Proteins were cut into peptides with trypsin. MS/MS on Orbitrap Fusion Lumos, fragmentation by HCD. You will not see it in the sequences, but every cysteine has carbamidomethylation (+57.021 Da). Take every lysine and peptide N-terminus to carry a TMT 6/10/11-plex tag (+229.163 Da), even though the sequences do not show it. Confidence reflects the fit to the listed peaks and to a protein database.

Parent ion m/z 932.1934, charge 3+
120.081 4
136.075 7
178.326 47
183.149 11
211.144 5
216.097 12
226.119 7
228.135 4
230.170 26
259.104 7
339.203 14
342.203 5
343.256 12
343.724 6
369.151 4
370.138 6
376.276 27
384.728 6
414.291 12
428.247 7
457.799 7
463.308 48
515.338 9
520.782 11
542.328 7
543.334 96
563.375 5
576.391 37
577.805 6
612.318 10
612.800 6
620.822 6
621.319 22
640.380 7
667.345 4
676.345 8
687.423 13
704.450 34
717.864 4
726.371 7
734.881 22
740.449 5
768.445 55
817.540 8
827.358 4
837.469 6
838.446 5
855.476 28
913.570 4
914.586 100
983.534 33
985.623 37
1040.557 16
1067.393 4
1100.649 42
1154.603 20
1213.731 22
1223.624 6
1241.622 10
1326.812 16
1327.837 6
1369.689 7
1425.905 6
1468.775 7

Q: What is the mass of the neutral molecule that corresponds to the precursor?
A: 2793.558 Da, where the mass equals 3 times (m/z − 1.00728).

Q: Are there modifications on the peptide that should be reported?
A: No.

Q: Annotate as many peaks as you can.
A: internal PI-CO = 183.149, internal PI = 211.144, internal QS = 216.097, internal PQ = 226.119, internal QV = 228.135, cleaved tag = 230.170, internal GNS = 259.104, internal PIQ = 339.203, internal LLD = 342.203, b1+ = 343.256, y4-H2O++ = 343.724, y1+ = 376.276, b2+ = 414.291, internal SQVL = 428.247, y6++ = 457.799, y2+ = 463.308, a3+ = 515.338, b3+ = 543.334, y3+ = 576.391, b4+ = 640.380, y4-NH3+ = 687.423, y4+ = 704.450, a5+ = 740.449, b5+ = 768.445, y5+ = 817.540, b6-H2O+ = 837.469, b6-NH3+ = 838.446, b6+ = 855.476, y6+ = 914.586, b7+ = 983.534, y7+ = 985.623, b8+ = 1040.557, y8+ = 1100.649, b9+ = 1154.603, y9+ = 1213.731, b10-H2O+ = 1223.624, b10+ = 1241.622, y10+ = 1326.812, b11+ = 1369.689

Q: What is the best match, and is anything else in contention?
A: LAEPQSQGNSQVLLDAPIQLSK
Posterior probability: 99%